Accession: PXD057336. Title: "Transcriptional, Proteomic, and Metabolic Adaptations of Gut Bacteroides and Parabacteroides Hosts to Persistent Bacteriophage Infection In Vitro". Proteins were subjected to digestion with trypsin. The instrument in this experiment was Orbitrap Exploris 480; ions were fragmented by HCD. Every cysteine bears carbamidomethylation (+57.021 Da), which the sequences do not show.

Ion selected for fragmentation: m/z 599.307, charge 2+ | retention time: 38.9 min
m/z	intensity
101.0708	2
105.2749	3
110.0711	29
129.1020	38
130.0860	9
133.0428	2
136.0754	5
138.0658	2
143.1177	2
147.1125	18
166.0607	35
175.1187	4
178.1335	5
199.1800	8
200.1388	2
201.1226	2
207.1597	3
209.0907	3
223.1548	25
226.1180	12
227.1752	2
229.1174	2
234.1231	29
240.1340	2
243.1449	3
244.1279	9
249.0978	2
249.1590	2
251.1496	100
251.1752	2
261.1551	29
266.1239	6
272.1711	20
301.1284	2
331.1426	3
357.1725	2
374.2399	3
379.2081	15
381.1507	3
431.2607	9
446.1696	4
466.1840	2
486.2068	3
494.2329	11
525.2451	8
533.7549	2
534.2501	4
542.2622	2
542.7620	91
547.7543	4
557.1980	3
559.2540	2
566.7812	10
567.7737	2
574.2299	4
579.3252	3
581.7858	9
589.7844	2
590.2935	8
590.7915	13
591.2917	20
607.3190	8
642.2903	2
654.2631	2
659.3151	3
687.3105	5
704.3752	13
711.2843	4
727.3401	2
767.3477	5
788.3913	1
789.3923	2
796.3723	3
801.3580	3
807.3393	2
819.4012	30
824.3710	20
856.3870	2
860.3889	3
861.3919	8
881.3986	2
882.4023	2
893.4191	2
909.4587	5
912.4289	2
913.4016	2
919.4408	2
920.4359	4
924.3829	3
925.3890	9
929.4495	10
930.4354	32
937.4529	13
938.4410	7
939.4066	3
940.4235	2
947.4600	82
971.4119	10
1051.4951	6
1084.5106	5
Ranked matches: {"LHQDICGINK": "99%"}
Modified residues: only the fixed ones; Theoretical neutral mass: 1196.5972 Da; Intensity explained: 72%; Bonds covered: 9 of 9; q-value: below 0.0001; Neutral mass: 1196.599 Da
Peak labels: b2 at 251.1496 | y9++ at 542.7620 | y8 at 947.4600 | y1-H2O at 129.1020 | y8-NH3 at 930.4354 | y7 at 819.4012 | y2 at 261.1551 | Imm-H at 110.0711 | a2 at 223.1548 | b7 at 824.3710 | y5 at 591.2917 | y1 at 147.1125 | b3 at 379.2081 | p-NH3++ at 590.7915 | y6 at 704.3752 | b8 at 937.4529 | b4 at 494.2329 | y8-H2O at 929.4495 | y1-NH3 at 130.0860 | y4 at 431.2607 | y2-NH3 at 244.1279 | b5 at 607.3190 | p-H2O++ at 590.2935 | b9 at 1051.4951 | internal HQ at 266.1239 | a8 at 909.4587 | b6 at 767.3477 | y9 at 1084.5106 | b8-NH3 at 920.4359 | internal DICG at 446.1696 | y9-NH3++ at 534.2501 | y2-H2O at 243.1449 | internal HQD at 381.1507 | a7 at 796.3723 | a5 at 579.3252 | y3 at 374.2399 | internal ICG at 331.1426 | Imm-C(cam) at 133.0428 | b7-NH3 at 807.3393 | y9-H2O++ at 533.7549 | Imm-Q at 101.0708 | internal DI at 229.1174 | internal DI-CO at 201.1226 | b8-H2O at 919.4408